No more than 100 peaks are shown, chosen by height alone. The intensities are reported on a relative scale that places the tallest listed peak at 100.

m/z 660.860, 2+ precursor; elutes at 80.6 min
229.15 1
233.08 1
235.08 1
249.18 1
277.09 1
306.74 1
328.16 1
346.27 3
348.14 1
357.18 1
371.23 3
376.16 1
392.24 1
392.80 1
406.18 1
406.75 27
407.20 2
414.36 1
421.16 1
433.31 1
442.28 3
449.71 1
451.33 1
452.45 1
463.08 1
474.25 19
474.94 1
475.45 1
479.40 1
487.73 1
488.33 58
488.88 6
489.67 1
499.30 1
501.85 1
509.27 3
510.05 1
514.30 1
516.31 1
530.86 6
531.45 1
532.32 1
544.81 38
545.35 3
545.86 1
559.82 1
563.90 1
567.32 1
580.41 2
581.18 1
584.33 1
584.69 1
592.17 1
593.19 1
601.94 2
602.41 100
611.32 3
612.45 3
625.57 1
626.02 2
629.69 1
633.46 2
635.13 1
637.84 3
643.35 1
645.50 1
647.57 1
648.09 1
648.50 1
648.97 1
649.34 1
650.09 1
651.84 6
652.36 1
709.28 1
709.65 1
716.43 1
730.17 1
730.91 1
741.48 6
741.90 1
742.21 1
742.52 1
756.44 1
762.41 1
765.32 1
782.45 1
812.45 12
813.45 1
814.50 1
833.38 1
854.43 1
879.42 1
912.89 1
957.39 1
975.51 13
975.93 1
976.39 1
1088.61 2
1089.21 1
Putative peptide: (+304.21)-HGLEAYLDV (0.99)
Elemental formula: C54[13C]7H94N12[15N]2O18
Theoretical neutral mass: 1319.7046 Da
Precursor neutral mass: 1319.705 Da
Stretches of unproven order: G2-L3
Annotated peaks: 346.27 (y3), 371.23 (b4++), 406.75 (b5++), 442.28 (b1), 488.33 (b6++), 509.27 (y4), 544.81 (b7++), 580.41 (y5), 602.41 (b8++), 612.45 (b3), 651.84 (prec-H2O++), 741.48 (b4), 812.45 (b5), 813.45 (b5 isotope), 975.51 (b6), 1088.61 (b7)

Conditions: Taxonomy: Streptomyces formicae. Recorded for this sample: material: whole-cell biomass; medium: SFM agar; time: 5 days growth. The digesting enzyme was trypsin. The instrument was Orbitrap Eclipse, and the fragmentation method was CID. MS2 resolution: low (0.5 m/z tolerance).